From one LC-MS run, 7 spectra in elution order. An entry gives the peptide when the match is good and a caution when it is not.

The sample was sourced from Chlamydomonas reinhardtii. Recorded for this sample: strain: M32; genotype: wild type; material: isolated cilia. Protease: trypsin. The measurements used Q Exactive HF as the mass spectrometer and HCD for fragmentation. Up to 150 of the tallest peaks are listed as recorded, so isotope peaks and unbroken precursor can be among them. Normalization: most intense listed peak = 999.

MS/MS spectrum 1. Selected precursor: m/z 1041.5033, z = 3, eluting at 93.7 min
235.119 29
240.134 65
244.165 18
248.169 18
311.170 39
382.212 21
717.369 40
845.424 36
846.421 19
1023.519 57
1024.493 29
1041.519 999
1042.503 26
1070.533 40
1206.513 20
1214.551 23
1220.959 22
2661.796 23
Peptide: AAPAAAGGLPHSATYYGSTYSGPGAGAGAGAGAASR picked at isotope +1 (toss-up, 60%)
Peak labels: 235.119 = internal PH, 240.134 = b3, 311.170 = b4, 382.212 = b5, 717.369 = y9, 845.424 = y11, 846.421 = y11 isotope, 1070.533 = y14

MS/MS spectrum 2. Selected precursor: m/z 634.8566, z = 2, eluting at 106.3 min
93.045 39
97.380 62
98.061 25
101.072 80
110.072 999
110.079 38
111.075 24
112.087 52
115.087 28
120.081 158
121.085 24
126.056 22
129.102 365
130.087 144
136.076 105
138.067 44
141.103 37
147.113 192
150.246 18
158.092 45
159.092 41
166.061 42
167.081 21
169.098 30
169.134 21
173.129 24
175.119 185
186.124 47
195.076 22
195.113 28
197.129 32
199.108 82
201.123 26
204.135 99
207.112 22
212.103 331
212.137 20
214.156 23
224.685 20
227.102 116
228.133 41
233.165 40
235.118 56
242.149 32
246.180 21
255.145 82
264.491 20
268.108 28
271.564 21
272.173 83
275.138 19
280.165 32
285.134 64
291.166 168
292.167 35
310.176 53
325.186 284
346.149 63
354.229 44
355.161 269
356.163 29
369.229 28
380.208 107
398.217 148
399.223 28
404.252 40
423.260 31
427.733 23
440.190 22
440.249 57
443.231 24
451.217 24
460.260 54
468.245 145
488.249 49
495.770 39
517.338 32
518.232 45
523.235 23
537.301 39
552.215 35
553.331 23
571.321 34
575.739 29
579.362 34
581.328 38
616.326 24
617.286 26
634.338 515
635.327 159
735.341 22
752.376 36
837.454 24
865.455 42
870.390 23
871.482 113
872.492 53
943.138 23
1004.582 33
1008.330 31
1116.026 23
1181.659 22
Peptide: LFHPEQLISGK (near certain, 99%)
Intensity explained: 47%
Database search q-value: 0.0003
Peptide ends: one end was not made by the enzyme
Residues the ladder does not order: L1-H3, P4-Q6
Peak labels: 101.072 = imm. Q, 110.072 = imm. H, 111.075 = imm. H isotope, 120.081 = imm. F, 121.085 = imm. F isotope, 129.102 = y1-H2O, 130.087 = y1-NH3, 147.113 = y1, 186.124 = y2-H2O, 204.135 = y2, 233.165 = a2, 291.166 = y3, 292.167 = y3 isotope, 355.161 = internal PEQ, 356.163 = internal PEQ isotope, 380.208 = b3-H2O, 398.217 = b3, 399.223 = b3 isotope, 404.252 = y4, 427.733 = y8-NH3 2+, 468.245 = internal PEQL, 495.770 = y9-H2O 2+, 517.338 = y5, 581.328 = internal PEQLI, 735.341 = b6-NH3, 752.376 = b6, 865.455 = b7, 871.482 = y8, 872.492 = y8 isotope

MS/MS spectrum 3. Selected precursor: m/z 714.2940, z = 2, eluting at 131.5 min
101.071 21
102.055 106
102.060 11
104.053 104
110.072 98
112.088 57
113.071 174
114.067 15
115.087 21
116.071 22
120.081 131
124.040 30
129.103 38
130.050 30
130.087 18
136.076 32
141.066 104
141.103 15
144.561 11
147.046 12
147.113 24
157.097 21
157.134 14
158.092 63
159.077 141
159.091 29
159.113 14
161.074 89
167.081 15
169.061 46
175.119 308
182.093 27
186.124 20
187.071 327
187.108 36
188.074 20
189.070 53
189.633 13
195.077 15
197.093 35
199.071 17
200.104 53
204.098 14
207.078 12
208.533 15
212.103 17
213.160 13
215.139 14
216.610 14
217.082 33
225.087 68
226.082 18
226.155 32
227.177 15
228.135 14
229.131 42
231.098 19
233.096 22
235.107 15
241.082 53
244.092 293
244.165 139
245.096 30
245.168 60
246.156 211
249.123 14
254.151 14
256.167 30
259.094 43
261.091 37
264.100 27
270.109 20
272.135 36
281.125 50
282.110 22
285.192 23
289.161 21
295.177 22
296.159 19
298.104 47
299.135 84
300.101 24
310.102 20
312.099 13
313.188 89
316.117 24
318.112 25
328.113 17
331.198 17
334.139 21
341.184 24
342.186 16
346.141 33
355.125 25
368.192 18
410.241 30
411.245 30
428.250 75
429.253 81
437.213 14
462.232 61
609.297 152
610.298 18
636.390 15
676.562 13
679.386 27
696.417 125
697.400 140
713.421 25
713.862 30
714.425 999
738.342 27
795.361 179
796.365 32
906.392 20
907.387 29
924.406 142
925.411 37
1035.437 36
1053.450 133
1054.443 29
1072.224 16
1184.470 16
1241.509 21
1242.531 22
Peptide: GEGMEEGEFSEAR (near certain, 99%)
Intensity explained: 46%
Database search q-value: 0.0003
Peptide ends: one end was not made by the enzyme
Residues the ladder does not order: G1-E2, S10-E11
Peak labels: 102.055 = imm. E, 104.053 = imm. M, 112.088 = imm. R-NH3, 120.081 = imm. F, 158.092 = y1-NH3, 159.077 = a2, 161.074 = internal GM-CO, 169.061 = b2-H2O, 175.119 = y1, 187.071 = b2, 188.074 = b2 isotope, 189.070 = internal GM, 199.071 = internal SE-H2O, 217.082 = internal SE, 226.082 = b3-H2O, 229.131 = y2-NH3, 231.098 = internal EE-CO, 233.096 = internal ME-CO, 235.107 = internal FS, 241.082 = internal EE-H2O, 244.092 = b3, 245.096 = b3 isotope, 246.156 = y2, 259.094 = internal EE, 261.091 = internal ME, 300.101 = internal EGM-H2O, 318.112 = internal EGM, 334.139 = internal GEF, 462.232 = y4, 609.297 = y5, 610.298 = y5 isotope, 738.342 = y6, 795.361 = y7, 796.365 = y7 isotope, 906.392 = y8-H2O, 907.387 = y8-NH3, 924.406 = y8, 925.411 = y8 isotope, 1035.437 = y9-H2O, 1053.450 = y9, 1241.509 = y11

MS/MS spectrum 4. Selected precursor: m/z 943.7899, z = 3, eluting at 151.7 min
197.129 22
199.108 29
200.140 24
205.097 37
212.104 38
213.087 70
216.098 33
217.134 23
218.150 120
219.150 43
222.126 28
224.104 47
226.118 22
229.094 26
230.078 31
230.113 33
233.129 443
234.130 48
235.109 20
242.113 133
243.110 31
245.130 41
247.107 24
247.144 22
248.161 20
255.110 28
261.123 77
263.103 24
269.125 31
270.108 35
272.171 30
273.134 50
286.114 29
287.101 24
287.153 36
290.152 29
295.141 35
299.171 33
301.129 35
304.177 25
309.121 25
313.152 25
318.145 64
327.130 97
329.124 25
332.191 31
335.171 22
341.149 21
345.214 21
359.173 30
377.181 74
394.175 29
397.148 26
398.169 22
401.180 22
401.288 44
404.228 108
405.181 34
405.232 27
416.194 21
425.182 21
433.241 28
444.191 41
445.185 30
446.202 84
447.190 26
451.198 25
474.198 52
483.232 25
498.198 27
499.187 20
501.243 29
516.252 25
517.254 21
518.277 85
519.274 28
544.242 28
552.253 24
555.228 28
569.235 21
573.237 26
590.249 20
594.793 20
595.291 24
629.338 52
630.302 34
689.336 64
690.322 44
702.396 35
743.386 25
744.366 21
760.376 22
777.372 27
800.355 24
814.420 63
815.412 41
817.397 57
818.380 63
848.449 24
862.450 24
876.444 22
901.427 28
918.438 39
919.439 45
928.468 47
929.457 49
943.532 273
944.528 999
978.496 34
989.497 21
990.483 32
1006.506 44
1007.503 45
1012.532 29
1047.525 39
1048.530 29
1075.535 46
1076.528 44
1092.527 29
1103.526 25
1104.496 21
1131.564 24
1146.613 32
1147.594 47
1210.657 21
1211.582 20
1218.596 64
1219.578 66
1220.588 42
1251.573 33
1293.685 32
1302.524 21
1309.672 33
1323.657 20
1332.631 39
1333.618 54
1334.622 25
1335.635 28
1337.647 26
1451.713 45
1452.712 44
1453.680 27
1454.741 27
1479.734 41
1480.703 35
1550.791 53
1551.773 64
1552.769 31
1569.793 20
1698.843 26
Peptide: SGPYGQIFRPDN(deam)FVFGQTGAGNNWAK (toss-up, 60%); alternatively SGPYGQ(deam)IFRPDNFVFGQTGAGNNWAK (long shot, 20%); alternatively SGPYGQIFRPDNFVFGQTGAGNNWAK picked at isotope +1 (long shot, 5%)
Peak labels (best match): 200.140 = y2-H2O, 212.104 = internal TGA-H2O, 218.150 = y2, 224.104 = b3-H2O, 230.113 = internal TGA, 242.113 = b3, 243.110 = internal AGN, 286.114 = internal GNN, 299.171 = internal GQI, 318.145 = internal GPY, 377.181 = a4, 404.228 = y3, 405.181 = b4, 405.232 = y3 isotope, 444.191 = b5-H2O, 446.202 = internal PYGQ, 501.243 = y4-NH3, 518.277 = y4, 573.237 = b6-NH3, 590.249 = b6, 689.336 = y6, 760.376 = y7, 800.355 = y8-NH3, 817.397 = y8, 901.427 = y9-NH3, 918.438 = y9, 919.439 = y9 isotope, 989.497 = b9-NH3, 990.483 = y18 2+, 1006.506 = b9, 1007.503 = b9 isotope, 1103.526 = y11, 1218.596 = b11, 1332.631 = y13-NH3, 1333.618 = b12, 1334.622 = b12 isotope, 1335.635 = b12 2nd isotope, 1480.703 = b13

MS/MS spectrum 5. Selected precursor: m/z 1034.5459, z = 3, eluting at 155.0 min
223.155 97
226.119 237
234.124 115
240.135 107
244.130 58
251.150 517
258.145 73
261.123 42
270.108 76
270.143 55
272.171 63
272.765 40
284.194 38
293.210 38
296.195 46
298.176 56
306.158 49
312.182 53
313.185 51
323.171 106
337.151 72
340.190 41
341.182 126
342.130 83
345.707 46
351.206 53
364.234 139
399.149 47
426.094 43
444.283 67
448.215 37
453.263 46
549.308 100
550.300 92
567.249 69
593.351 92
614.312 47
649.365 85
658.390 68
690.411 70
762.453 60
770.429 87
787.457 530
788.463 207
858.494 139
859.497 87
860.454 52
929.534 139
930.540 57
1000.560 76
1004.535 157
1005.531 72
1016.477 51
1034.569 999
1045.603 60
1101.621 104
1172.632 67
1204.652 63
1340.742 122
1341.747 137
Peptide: LASSLVSFFNAGPDEPQPAATAAAPPPALHR picked at isotope +1 (very likely, 85%)
Intensity explained: 43%
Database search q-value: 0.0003
Residues the ladder does not order: L1-S7, F8-Q17, P18-A20, P27-L29, H30-R31
Peak labels: 226.119 = internal AGP, 240.135 = internal PAA, 244.130 = internal AAT, 270.108 = internal GPD, 312.182 = y2, 323.171 = internal PQP, 341.182 = b4-H2O, 342.130 = internal PDE, 345.707 = y6 2+, 399.149 = internal GPDE, 593.351 = y5, 658.390 = b7, 690.411 = y6, 770.429 = y7-NH3, 787.457 = y7, 788.463 = y7 isotope, 858.494 = y8, 859.497 = y8 isotope, 929.534 = y9, 930.540 = y9 isotope, 1000.560 = y10, 1101.621 = y11, 1340.742 = y14, 1341.747 = y14 isotope

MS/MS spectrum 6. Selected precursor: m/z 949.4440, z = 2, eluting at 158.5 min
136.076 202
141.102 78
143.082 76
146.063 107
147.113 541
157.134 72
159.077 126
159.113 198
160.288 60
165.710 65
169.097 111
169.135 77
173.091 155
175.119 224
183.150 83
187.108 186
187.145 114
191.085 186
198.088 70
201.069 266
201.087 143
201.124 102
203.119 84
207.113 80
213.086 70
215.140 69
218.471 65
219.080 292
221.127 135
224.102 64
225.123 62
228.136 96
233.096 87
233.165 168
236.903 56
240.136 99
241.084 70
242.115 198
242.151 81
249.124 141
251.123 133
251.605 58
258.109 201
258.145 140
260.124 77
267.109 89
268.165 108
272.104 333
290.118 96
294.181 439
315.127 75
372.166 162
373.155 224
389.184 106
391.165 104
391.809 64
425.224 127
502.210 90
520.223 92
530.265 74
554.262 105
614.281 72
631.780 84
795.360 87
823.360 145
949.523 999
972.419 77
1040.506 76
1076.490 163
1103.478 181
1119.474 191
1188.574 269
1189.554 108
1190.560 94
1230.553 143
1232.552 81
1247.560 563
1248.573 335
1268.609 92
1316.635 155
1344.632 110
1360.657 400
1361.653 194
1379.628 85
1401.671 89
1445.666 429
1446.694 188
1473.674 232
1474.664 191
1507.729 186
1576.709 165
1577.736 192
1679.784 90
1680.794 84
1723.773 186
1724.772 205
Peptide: unknown

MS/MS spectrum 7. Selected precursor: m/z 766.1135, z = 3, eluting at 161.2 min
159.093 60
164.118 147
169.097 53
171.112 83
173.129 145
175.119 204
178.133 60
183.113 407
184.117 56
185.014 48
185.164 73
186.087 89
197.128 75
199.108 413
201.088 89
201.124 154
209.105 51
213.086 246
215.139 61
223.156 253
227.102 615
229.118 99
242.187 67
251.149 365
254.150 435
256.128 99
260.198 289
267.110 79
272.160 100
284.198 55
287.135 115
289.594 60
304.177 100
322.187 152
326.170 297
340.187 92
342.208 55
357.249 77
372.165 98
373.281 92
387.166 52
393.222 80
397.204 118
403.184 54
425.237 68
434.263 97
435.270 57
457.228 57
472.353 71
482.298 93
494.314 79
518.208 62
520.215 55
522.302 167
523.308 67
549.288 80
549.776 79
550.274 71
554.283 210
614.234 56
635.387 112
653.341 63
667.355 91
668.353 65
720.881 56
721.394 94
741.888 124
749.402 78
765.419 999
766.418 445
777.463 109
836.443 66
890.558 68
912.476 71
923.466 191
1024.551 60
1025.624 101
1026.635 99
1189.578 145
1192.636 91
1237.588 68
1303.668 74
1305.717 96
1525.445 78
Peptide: VTALHLAAIENHPDIVEVLLK picked at isotope +1 (near certain, 99%)
Intensity explained: 32%
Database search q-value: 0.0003
Residues the ladder does not order: V1-T2, L4-H5, I9-H12, P13-D14, I15-E17, L20-K21
Peak labels: 173.129 = a2, 183.113 = b2-H2O, 184.117 = b2-H2O isotope, 201.124 = b2, 242.187 = y2-H2O, 254.150 = b3-H2O, 260.198 = y2, 272.160 = b3, 322.187 = internal ALH, 326.170 = internal PDI, 373.281 = y3, 393.222 = internal HLAA, 425.237 = internal PDIV, 435.270 = internal ALHL, 457.228 = internal DIVE, 472.353 = y4, 522.302 = b5, 523.308 = b5 isotope, 554.283 = internal PDIVE, 635.387 = b6, 741.888 = b14 2+, 777.463 = b8, 912.476 = b17 2+, 1025.624 = y9, 1026.635 = y9 isotope